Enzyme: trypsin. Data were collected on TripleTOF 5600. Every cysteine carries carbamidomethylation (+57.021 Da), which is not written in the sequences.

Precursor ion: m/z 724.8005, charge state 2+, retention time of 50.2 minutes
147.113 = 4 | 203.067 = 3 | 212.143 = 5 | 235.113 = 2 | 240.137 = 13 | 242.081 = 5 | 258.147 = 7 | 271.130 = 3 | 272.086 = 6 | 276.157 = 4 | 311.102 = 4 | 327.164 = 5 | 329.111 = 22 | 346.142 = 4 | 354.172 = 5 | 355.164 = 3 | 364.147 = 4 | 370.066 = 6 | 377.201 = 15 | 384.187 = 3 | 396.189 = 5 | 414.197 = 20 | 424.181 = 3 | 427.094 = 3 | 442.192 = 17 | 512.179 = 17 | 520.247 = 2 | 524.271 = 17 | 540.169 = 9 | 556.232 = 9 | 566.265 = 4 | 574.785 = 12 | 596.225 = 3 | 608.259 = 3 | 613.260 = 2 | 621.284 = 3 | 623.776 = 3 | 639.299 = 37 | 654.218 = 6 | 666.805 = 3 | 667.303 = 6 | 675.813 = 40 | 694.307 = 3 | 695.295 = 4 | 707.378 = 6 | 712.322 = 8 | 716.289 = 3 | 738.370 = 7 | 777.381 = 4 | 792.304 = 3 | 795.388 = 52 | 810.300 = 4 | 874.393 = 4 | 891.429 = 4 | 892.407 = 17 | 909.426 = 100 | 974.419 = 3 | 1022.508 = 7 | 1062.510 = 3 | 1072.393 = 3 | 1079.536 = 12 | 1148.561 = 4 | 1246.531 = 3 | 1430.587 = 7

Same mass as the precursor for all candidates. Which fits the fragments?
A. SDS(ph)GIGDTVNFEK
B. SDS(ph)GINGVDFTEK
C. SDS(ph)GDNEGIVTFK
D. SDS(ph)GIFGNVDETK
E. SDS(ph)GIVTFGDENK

B
Matching b and y ions: 11 for A, 19 for B, 8 for C, 12 for D and 11 for E.

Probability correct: 99%
Annotation: y1 at 147.113, y2 at 276.157, y3 at 377.201, y4 at 524.271, y5 at 639.299, y6 at 738.370, y7 at 795.388, y8 at 909.426, y9 at 1022.508, y10 at 1079.536, y11 at 1246.531, y11 2+ at 623.776, b2 at 203.067, b3 at 370.066, b4 at 427.094, b5 at 540.169, b6 at 654.218, b8 at 810.300, b10 at 1072.393, y2-H2O at 258.147, y5-H2O at 621.284, y7-H2O at 777.381, y8-H2O at 891.429, y8-NH3 at 892.407, y10-NH3 at 1062.510, y11-H3PO4 at 1148.561, y11-H3PO4 2+ at 574.785, b3-H3PO4 at 272.086, b4-H3PO4 at 329.111, b5-H3PO4 at 442.192, b6-H3PO4 at 556.232, b7-H3PO4 at 613.260, b8-H3PO4 at 712.322, b8-H2O at 792.304, b10-H3PO4 at 974.419, a5 at 512.179, precursor-H3PO4 2+ at 675.813, precursor-NH3 2+ at 716.289, int. DFT-H2O at 346.142, int. DFT at 364.147